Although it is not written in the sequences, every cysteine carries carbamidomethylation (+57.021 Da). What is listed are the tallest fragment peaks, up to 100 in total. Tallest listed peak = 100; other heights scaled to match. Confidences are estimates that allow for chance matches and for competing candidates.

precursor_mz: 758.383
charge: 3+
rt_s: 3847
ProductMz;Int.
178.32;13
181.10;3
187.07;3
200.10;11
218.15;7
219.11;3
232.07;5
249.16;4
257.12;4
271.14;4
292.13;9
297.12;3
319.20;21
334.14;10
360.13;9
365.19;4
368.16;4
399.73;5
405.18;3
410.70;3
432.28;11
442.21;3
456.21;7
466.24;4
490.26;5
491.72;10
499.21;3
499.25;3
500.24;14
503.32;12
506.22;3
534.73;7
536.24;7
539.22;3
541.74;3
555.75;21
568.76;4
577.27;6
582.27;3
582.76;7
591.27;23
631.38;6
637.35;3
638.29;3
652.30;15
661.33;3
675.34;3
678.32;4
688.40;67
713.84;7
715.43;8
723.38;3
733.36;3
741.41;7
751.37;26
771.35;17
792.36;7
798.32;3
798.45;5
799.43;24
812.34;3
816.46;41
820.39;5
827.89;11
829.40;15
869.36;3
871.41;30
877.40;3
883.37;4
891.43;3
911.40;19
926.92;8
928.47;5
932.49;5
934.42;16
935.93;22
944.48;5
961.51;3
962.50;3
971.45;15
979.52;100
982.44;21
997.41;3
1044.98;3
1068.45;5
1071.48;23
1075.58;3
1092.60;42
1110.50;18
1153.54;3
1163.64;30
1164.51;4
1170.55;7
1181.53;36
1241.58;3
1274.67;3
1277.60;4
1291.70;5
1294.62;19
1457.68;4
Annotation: 218.15 is y2 +AK | 319.20 is y3 +T | 432.28 is y4 +L | 503.32 is y5 +A | 631.38 is y6 +Q | 688.40 is y7 +G | 816.46 is y8 +Q | 979.52 is y9 +Y | 490.26 is y9^2 | 1092.60 is y10 +L | 1163.64 is y11 +A | 1291.70 is y12 +Q | 365.19 is b3 +INH | 466.24 is b4 +T | 652.30 is b6 +GE | 751.37 is b7 +V | 911.40 is b8 +C | 456.21 is b8^2 | 982.44 is b9 +A | 491.72 is b9^2 | 1110.50 is b10 +Q | 555.75 is b10^2 | 1181.53 is b11 +A | 591.27 is b11^2 | 1294.62 is b12 +L | 1457.68 is b13 +Y | 798.45 is y8-18 | 799.43 is y8-17 | 399.73 is y8-18^2 | 961.51 is y9-18 | 962.50 is y9-17 | 1075.58 is y10-17 | 1274.67 is y12-17 | 637.35 is y12-18^2 | 733.36 is b7-18 | 1164.51 is b11-17 | 582.27 is b11-18^2 | 582.76 is b11-17^2 | 1277.60 is b12-17 | 877.40 is b16-17^2 | 723.38 is a7 | 1153.54 is a11 | 187.07 is int. GE | 200.10 is int. AQ | 232.07 is int. CA | 257.12 is int. GQA | 271.14 is int. AQA | 292.13 is int. YQ | 360.13 is int. CAQ
Proposed sequence: INHTGEVCAQALYQGQALTAK
Confidence: 0.99
Close rivals: -
Calculated monoisotopic mass: 2272.1270 Da
Explained intensity: 66%
Cleavages seen: 16 of 20
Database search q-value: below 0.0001

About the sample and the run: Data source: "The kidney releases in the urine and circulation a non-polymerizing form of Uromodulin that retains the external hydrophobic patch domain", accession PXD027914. Sample details: organism: Homo sapiens; method: Orbitrap Fusion Lumos, trypsin digest, EThcD. Protease for the digest: trypsin. Frag. method: HCD.